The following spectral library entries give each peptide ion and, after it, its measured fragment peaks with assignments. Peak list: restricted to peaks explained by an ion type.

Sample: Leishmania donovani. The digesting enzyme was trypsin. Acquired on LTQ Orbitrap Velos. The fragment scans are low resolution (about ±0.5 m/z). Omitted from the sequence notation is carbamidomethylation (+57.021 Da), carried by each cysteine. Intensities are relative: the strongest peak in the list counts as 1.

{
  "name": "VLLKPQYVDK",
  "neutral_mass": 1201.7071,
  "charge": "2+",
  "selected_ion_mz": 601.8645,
  "mz_values": [213.1, 262.1, 361.3, 749.4, 877.5, 990.7],
  "intensity_values": [0.15, 0.14, 0.05, 1.00, 0.41, 0.40],
  "annotation": ["b2", "y2", "y3", "y6", "y7", "y8"]
}
Certainty: 0.95